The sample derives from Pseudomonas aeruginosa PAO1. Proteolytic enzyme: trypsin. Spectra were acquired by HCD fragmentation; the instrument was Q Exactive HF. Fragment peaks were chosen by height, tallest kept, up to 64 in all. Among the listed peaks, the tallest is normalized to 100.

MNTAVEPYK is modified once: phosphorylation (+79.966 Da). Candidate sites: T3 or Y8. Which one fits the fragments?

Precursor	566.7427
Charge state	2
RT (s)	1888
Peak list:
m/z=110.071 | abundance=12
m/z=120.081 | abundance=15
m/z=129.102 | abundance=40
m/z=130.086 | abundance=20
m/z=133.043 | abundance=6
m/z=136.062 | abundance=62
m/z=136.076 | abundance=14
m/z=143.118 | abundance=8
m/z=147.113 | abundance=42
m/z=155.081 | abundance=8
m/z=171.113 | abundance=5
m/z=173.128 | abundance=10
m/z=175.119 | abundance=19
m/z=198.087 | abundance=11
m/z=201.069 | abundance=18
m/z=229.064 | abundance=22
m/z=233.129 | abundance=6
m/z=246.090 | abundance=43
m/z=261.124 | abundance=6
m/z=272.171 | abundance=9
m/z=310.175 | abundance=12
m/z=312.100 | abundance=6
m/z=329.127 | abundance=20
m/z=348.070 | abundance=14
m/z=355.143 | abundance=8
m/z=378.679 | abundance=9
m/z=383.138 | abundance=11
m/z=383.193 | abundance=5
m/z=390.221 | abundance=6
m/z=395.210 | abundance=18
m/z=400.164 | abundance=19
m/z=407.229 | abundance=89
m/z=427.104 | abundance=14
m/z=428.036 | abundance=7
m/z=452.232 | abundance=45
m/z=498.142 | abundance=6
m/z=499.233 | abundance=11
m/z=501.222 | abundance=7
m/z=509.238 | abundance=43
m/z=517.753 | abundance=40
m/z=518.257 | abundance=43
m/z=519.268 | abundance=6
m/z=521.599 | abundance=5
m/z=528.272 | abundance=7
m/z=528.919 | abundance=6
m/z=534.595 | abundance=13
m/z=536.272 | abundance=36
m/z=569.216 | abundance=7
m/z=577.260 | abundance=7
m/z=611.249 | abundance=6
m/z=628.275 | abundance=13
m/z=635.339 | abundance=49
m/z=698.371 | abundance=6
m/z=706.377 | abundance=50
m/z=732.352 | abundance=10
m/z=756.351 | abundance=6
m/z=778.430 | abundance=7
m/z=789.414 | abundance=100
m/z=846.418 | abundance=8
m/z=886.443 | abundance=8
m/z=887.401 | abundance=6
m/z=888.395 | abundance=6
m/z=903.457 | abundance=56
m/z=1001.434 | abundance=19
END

The site that agrees with y3 at 407.229, y5 at 635.339 and y6 at 706.377 is T3 and not Y8. MNT[Phospho]AVEPYK, modified at T3.

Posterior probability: 0.99
Ions assigned: 147.113 y1, 310.175 y2, 407.229 y3, 536.272 y4, 635.339 y5, 706.377 y6, 1001.434 y8, 501.222 y8^2+, 246.090 b2, 427.104 b3, 498.142 b4, 129.102 y1-H2O, 130.086 y1-NH3, 518.257 y4-H2O, 789.414 y7-H3PO4, 395.210 y7-H3PO4^2+, 903.457 y8-H3PO4, 452.232 y8-H3PO4^2+, 229.064 b2-NH3, 329.127 b3-H3PO4, 400.164 b4-H3PO4, 499.233 b5-H3PO4, 628.275 b6-H3PO4, 888.395 b8-H3PO4, 517.753 p-H3PO4^2+, 143.118 int. AV-CO, 171.113 int. AV, 233.129 int. PY-CO, 261.124 int. PY, 136.076 immonium Y